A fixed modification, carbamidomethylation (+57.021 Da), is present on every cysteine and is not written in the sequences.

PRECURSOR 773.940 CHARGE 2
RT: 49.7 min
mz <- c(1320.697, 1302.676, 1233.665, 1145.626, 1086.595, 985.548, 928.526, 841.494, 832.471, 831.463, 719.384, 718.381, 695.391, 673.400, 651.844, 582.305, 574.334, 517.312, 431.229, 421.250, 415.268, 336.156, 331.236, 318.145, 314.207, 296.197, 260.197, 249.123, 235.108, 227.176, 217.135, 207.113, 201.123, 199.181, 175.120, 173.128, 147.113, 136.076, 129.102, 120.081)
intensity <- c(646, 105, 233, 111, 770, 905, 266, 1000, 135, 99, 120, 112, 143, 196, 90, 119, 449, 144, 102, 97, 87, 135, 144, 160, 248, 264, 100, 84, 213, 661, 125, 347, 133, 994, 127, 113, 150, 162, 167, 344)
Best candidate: LLSFTGSPAVGWALK (0.99)
Modified residues: none
Theoretical neutral mass: 1545.8555 Da
Bonds covered: 12 of 14
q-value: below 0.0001
Measured neutral mass: 1545.865 Da
Order taken from the database: P8-A9
Peak identities:
| m/z | ion |
|---|---|
| 147.113 | y1+ |
| 260.197 | y2+ |
| 331.236 | y3+ |
| 517.312 | y4+ |
| 574.334 | y5+ |
| 673.400 | y6+ |
| 841.494 | y8+ |
| 421.250 | y8++ |
| 928.526 | y9+ |
| 985.548 | y10+ |
| 1086.595 | y11+ |
| 1233.665 | y12+ |
| 1320.697 | y13+ |
| 227.176 | b2+ |
| 314.207 | b3+ |
| 129.102 | y1-H2O+ |
| 1302.676 | y13-H2O+ |
| 651.844 | y13-H2O++ |
| 296.197 | b3-H2O+ |
| 199.181 | a2+ |
| 173.128 | LS-CO internal |
| 201.123 | LS internal |
| 207.113 | SF-CO internal |
| 235.108 | SF internal |
| 249.123 | FT internal |
| 318.145 | SFT-H2O internal |
| 336.156 | SFT internal |
| 582.305 | PAVGWA internal |
| 120.081 | immonium F |

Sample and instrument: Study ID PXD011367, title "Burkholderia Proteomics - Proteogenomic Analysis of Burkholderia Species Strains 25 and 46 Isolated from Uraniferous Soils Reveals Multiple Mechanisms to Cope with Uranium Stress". Sample species: Burkholderia sp. H5.7(2011). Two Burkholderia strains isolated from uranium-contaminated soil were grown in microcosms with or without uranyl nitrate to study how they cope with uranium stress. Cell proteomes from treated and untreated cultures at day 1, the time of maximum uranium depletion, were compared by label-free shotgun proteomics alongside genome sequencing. Conditions of this sample: strain: SRS-46; genome: SAMN08567954; material: cells; treatment: untreated (no uranium); dose: 0 µM uranium; time: 1 day; medium: 4 M medium with 0.04% yeast extract. Proteolysis was carried out with trypsin. Source instrument: Q Exactive.